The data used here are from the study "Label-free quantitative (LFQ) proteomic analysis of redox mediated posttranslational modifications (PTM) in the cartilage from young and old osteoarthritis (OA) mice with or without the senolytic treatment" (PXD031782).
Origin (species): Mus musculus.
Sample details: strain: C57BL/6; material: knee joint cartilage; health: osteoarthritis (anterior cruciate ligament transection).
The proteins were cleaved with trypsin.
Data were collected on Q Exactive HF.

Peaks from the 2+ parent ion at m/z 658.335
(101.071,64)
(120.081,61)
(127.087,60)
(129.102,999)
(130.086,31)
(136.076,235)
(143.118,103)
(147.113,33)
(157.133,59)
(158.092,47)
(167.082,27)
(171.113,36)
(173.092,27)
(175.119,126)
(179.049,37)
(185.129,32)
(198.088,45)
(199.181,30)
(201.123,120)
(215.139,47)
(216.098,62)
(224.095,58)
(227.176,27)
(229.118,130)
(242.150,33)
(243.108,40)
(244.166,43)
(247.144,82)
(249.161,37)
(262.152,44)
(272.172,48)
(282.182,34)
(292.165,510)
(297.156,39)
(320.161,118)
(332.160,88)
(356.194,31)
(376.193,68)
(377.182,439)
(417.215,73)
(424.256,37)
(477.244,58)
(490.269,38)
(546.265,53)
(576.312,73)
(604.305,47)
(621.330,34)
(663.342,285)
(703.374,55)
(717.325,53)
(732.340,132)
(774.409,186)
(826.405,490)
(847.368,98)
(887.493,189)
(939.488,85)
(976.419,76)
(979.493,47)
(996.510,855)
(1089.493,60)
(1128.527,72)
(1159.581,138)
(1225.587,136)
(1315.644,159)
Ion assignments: 175.119 (y1 +R) | 262.152 (y2 +S) | 376.193 (y3 +N) | 477.244 (y4 +T) | 576.312 (y5 +V) | 663.342 (y6 +S) | 826.405 (y7 +Y) | 939.488 (y8 +L) | 996.510 (y9 +G) | 1159.581 (y10 +Y) | 320.161 (b2 +[+57.0215]-VY) | 377.182 (b3 +G) | 490.269 (b4 +L) | 158.092 (y1-NH3) | 979.493 (y9-NH3) | 129.102 (a1) | 292.165 (a2) | 143.118 (int GL-CO) | 171.113 (int GL) | 198.088 (int TN-H2O) | 201.123 (int VT) | 216.098 (int TN) | 136.076 (immonium Y)
Assignment: [+57.0215]-VYGLYSVTNSR (0.85)
Elemental formula: C58H90N16O19
Species: Mus musculus